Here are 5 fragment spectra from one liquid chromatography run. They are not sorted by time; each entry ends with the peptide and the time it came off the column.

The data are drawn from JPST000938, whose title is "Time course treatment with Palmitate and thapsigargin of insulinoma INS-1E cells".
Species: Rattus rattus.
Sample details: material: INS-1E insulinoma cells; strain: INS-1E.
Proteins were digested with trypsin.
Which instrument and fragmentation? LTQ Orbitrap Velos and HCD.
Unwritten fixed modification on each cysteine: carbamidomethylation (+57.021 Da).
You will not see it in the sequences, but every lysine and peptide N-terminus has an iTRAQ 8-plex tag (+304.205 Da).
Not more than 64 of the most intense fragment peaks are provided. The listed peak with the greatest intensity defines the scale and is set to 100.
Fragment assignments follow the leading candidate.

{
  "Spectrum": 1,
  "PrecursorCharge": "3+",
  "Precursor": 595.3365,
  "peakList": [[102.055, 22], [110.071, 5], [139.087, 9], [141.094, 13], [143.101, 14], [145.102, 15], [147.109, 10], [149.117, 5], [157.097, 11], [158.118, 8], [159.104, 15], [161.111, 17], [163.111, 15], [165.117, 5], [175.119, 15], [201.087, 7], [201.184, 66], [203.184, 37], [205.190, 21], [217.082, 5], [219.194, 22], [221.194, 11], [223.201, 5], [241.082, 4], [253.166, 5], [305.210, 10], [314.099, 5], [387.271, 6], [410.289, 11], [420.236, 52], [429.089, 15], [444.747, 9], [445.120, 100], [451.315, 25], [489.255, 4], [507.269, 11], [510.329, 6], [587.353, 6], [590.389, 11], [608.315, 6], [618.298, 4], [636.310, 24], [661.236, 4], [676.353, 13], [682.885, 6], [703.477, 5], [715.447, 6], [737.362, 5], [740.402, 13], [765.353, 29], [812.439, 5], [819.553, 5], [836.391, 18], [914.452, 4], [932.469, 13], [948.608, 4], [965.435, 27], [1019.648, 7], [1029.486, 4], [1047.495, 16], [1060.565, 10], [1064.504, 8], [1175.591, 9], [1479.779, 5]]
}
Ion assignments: imm(E) = 102.055; whole tag = 305.210; y4^2 = 410.289; b1 = 420.236; y1 = 451.315; b2-18 = 489.255; b2 = 507.269; y6^2 = 510.329; y2-17 = 590.389; a3 = 608.315; b3-18 = 618.298; b3 = 636.310; y9^2 = 682.885; y3-17 = 703.477; a4 = 737.362; b4 = 765.353; b5 = 836.391; y5 = 948.608; b6 = 965.435; y6 = 1019.648; b7 = 1064.504
Rank 1: DSEEAEVIRK
Chance of being right: 99%
Recorded at 31.3 min

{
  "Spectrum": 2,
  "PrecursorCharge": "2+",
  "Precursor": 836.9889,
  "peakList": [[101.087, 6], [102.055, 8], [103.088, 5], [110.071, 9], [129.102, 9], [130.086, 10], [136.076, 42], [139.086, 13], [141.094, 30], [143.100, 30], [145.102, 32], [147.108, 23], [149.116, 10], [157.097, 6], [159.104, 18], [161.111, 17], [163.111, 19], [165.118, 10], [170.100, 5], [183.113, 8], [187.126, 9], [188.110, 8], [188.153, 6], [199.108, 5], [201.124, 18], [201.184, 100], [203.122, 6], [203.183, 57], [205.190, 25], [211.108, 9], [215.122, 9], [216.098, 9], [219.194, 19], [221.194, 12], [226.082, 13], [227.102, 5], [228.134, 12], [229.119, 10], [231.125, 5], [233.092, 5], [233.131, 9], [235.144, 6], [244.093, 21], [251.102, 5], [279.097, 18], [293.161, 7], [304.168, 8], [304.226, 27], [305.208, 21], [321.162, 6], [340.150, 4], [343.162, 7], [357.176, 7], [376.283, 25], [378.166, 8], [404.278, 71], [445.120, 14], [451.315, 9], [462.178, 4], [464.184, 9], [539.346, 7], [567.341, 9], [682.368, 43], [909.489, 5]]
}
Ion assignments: imm(E) = 102.055; imm(Y) = 136.076; whole tag = 305.208; int(DLN) = 343.162; int(LNE) = 357.176; a1 = 376.283; b1 = 404.278; y1 = 451.315; a2 = 539.346; b2 = 567.341; b3 = 682.368; b5 = 909.489
Rank 1: VYDLNEIAK
Chance of being right: 99%
Recorded at 62.1 min

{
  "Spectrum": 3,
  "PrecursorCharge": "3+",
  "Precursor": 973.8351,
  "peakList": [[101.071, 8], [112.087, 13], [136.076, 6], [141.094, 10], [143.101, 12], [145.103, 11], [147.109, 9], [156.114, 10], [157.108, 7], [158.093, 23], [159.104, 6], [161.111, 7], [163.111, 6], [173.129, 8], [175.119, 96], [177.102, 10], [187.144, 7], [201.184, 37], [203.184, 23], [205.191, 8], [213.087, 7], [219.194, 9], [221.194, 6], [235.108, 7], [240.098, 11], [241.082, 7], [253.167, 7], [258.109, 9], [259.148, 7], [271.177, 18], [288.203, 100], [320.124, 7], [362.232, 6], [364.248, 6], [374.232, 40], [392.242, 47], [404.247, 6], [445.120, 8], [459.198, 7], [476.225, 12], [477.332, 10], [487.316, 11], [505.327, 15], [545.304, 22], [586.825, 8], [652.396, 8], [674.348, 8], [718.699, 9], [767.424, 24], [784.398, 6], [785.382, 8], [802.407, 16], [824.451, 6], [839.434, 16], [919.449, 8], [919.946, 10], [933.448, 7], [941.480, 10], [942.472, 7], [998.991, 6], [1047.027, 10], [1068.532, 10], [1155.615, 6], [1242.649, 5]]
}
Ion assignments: imm(Q) = 101.071; imm(R-17) = 112.087; y1-18 = 157.108; y1-17 = 158.093; y1 = 175.119; int(QE-18) = 240.098; int(QE) = 258.109; y2-17 = 271.177; y2 = 288.203; int(FDG) = 320.124; a1 = 364.248; b1 = 392.242; int(DGFR) = 476.225; a2 = 477.332; b2-18 = 487.316; b2 = 505.327; y4 = 545.304; y9^2 = 586.825; b3 = 652.396; y5 = 674.348; b4 = 767.424; y6-18 = 784.398; y6-17 = 785.382; y6 = 802.407; b5 = 824.451; y13^2 = 839.434; y7-17 = 941.480; y7-17 iso1 = 942.472; y17-17^2 = 1068.532; y9-17 = 1155.615; b8 = 1242.649
Rank 1: SIFDGFRDFQTETIRQEQELR
Chance of being right: 99%
Recorded at 75.5 min

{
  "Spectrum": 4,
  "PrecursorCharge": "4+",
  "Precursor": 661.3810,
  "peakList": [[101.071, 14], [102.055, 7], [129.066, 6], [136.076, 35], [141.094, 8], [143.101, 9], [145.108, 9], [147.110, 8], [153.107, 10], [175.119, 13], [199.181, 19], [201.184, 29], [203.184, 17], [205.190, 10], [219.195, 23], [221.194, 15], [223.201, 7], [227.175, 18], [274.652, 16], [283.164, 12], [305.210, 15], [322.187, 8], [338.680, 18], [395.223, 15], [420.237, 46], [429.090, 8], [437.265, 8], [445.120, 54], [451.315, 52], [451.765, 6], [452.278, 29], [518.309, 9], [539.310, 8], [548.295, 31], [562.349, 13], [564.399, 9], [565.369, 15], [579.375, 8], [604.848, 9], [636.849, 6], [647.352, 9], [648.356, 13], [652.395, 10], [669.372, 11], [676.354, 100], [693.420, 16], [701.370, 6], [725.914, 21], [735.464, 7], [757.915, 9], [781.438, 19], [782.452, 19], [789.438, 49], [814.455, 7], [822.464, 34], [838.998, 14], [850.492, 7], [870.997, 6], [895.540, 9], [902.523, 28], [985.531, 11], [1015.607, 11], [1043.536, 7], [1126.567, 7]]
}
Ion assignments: imm(Q) = 101.071; imm(E) = 102.055; y1 = 175.119; whole tag = 305.210; y2 = 322.187; b1 = 420.237; y4-64 = 518.309; b2 = 548.295; y7-64^2 = 604.848; y7^2 = 636.849; y5-64 = 647.352; a3 = 648.356; y8-64^2 = 669.372; b3 = 676.354; y8^2 = 701.370; y9-64^2 = 725.914; y9^2 = 757.915; y10-64^2 = 782.452; b4 = 789.438; y10^2 = 814.455; int(KEM[Oxidation]I) = 822.464; y11-64^2 = 838.998; y11^2 = 870.997; b5 = 902.523; b6 = 1015.607
Rank 1: DQQILLLLEEKEM[Oxidation]IFR
Chance of being right: 99%
Recorded at 84.4 min

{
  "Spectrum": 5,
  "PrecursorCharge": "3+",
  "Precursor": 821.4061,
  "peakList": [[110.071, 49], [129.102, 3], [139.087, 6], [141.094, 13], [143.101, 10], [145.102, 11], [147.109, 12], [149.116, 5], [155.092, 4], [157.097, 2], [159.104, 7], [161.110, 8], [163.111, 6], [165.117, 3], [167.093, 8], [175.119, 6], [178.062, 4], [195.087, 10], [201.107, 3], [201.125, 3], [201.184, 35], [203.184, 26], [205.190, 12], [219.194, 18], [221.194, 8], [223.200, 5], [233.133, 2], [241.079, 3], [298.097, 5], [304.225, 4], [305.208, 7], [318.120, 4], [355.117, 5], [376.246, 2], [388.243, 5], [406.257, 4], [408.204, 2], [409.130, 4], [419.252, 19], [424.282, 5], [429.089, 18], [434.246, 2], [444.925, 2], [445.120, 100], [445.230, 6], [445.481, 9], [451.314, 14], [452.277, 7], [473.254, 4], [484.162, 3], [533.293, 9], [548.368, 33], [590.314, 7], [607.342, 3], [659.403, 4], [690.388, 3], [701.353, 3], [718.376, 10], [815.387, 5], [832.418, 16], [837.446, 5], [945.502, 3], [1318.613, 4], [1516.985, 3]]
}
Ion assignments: imm(H) = 110.071; whole tag = 305.208; int(GHC) = 355.117; b1 = 419.252; y1 = 451.314; int(GHCE) = 484.162; b2 = 533.293; y2 = 548.368; b3 = 590.314; y3-18 = 659.403; a4 = 690.388; b4-17 = 701.353; b4 = 718.376; b5 = 832.418; y4 = 837.446; b6 = 945.502; b9 = 1318.613
Rank 1: NNGQNLEEDLGHCEPK
Chance of being right: 99%
Recorded at 46.3 min